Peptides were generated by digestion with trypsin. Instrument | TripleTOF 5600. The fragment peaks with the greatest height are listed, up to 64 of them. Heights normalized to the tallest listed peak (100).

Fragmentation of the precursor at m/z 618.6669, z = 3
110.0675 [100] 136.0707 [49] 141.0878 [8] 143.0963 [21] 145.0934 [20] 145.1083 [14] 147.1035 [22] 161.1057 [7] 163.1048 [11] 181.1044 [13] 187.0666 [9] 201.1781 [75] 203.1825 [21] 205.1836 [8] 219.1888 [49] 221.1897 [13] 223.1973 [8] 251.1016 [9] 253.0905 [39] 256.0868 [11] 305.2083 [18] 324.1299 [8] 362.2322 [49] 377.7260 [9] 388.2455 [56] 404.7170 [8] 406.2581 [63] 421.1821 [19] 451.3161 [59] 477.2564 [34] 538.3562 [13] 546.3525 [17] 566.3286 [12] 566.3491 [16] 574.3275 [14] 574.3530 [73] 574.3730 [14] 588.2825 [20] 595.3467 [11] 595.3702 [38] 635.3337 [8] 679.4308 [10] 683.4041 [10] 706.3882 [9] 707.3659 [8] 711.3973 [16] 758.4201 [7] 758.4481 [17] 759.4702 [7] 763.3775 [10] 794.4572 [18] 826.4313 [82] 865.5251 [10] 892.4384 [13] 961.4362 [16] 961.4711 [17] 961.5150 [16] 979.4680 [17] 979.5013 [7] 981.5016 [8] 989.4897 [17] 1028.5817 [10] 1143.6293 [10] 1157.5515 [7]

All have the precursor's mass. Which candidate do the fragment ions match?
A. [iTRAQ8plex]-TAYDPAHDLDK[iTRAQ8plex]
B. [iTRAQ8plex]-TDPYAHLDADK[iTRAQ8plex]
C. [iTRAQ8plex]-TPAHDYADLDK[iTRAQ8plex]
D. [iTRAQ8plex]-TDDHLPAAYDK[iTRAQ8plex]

C
The b and y ion matches total 6 for A, 4 for B, 10 for C and 3 for D.

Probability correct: 0.99
Marked peaks: 826.4313 b5, 574.3530 b3, 406.2581 b1, 451.3161 y1, 588.2825 b8++, 421.1821 int. PAHD, 794.4572 y4, 989.4897 b6, 546.3525 a3, 566.3491 y2, 711.3973 b4, 679.4308 y3, 404.7170 b5-H2O++, 324.1299 int. AHD, 1157.5515 b8-H2O